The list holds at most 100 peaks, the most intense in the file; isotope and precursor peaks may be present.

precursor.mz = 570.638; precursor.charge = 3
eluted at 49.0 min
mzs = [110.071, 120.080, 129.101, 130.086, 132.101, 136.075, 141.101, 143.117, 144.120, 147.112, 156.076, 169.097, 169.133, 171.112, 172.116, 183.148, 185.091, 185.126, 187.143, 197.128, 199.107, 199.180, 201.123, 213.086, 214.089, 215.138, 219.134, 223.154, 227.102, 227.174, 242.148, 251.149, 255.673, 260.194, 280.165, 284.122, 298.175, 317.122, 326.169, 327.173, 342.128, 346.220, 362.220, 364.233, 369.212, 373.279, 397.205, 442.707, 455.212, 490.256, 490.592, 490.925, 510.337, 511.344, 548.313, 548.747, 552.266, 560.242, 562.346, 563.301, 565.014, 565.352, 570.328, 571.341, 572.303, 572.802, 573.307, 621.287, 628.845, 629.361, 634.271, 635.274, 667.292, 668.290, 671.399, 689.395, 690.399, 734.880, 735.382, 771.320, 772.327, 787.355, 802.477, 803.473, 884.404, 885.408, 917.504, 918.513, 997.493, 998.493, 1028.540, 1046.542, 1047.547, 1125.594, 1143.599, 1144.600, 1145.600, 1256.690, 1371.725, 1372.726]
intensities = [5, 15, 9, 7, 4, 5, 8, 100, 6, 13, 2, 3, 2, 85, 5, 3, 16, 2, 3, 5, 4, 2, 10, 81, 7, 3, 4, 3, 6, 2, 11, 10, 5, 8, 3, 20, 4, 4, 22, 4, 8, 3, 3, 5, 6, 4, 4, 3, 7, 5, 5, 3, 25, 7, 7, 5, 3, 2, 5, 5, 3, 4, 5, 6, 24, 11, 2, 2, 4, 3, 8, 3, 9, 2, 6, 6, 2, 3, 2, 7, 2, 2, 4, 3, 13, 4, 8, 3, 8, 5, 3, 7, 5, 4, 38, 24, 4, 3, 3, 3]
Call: unassigned
Observed mass: 1708.892 Da

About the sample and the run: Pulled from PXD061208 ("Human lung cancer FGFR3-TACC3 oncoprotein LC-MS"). The analysed material came from Homo sapiens. Experimental condition: strain: A549; material: cell lysate immunoprecipitate; extract: anti-FLAG immunoprecipitation. Protease for the digest: trypsin. The mass spectrometer used was Orbitrap Exploris 480, with HCD as the fragmentation method.